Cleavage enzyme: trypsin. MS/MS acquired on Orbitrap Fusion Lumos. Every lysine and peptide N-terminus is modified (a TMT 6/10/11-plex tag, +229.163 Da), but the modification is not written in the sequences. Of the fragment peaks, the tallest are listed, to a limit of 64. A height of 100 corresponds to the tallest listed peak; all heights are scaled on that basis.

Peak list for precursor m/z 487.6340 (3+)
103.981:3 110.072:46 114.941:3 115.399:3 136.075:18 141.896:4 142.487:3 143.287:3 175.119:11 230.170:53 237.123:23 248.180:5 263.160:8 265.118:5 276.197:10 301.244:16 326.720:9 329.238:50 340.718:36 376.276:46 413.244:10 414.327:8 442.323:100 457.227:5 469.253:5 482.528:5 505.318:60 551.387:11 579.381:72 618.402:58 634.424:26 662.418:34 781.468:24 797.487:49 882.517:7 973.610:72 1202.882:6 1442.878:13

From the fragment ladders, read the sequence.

The precursor has m/z 487.6340 and charge 3+, which gives a neutral mass of 1459.880 Da.

For the y series, read from the C-terminus and start from water plus a proton (19.018):
y1 376.276: +357.258 = K(+229.16)
y2 505.318: +129.042 = E
y3 618.402: +113.084 = L/I
y4 781.468: +163.066 = Y
y5 882.517: +101.049 = T
Gap between the last y ion and the whole peptide (MH+): 578.37 = an unassigned stretch

b series, N-terminal residue first, counted from a proton (1.007):
b1 329.238: +328.231 = V with the terminal +229.16
b2 442.323: +113.085 = L/I
b3 579.381: +137.058 = H

Sequence matched: VIHTYLEK (theoretical mass 1459.880 Da). Note that the steps do not separate L from I.

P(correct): 0.99
Ion assignments:
y1 +K 376.28
y2 +E 505.32
y3 +L 618.40
y4 +Y 781.47
y5 +T 882.52
b1 +V 329.24
b2 +I 442.32
b3 +H 579.38
b4^2 +T 340.72
b4-18 662.42
b5-18^2 413.24
a1 301.24
a2 414.33
a3 551.39
internal TY-28 237.12
internal TY 265.12
imm(H) 110.07
imm(Y) 136.08
cleaved tag 230.17